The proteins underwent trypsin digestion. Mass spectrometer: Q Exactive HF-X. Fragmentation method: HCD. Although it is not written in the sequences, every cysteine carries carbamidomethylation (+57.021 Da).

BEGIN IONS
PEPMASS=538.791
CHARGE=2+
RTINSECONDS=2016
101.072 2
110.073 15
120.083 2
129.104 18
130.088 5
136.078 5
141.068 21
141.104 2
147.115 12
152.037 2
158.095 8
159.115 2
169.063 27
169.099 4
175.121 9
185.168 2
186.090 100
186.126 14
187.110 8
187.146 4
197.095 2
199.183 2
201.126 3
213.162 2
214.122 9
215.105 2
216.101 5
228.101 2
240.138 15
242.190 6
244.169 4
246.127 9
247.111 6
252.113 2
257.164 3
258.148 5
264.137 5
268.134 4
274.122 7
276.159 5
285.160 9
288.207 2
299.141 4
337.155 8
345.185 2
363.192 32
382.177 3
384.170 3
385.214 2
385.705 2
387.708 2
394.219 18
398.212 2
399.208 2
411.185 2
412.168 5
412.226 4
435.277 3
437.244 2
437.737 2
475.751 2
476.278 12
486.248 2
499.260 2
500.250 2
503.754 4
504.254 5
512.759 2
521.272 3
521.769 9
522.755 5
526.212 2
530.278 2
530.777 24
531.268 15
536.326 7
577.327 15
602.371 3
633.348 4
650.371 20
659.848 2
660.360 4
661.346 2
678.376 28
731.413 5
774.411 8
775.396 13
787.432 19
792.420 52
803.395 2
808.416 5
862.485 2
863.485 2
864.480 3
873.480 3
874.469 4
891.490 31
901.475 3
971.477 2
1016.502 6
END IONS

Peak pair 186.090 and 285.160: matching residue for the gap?
Subtraction gives 99.070, which matches the residue mass of valine (V) (99.068).

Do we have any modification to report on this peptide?
Nope.

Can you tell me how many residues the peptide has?
Peptide length = 10 residues.

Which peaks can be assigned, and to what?
| m/z | ion |
|---|---|
| 147.115 | y1+ +K |
| 276.159 | y2+ +E |
| 363.192 | y3+ +S |
| 476.278 | y4+ +I |
| 577.327 | y5+ +T |
| 678.376 | y6+ +T |
| 792.420 | y7+ +N |
| 891.490 | y8+ +V |
| 186.090 | b2+ +AN |
| 285.160 | b3+ +V |
| 399.208 | b4+ +N |
| 500.250 | b5+ +T |
| 129.104 | y1-H2O+ |
| 130.088 | y1-NH3+ |
| 258.148 | y2-H2O+ |
| 345.185 | y3-H2O+ |
| 660.360 | y6-H2O+ |
| 661.346 | y6-NH3+ |
| 774.411 | y7-H2O+ |
| 775.396 | y7-NH3+ |
| 387.708 | y7-H2O++ |
| 873.480 | y8-H2O+ |
| 874.469 | y8-NH3+ |
| 437.244 | y8-H2O++ |
| 437.737 | y8-NH3++ |
| 169.063 | b2-NH3+ |
| 268.134 | b3-NH3+ |
| 382.177 | b4-NH3+ |
| 158.095 | a2+ |
| 257.164 | a3+ |
| 530.278 | precursor-NH3++ |
| 186.126 | internal NV-CO |
| 201.126 | internal IS |
| 214.122 | internal NV |
| 216.101 | internal NT |

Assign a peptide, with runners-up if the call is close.
ANVNTTISEK
Match probability: 99%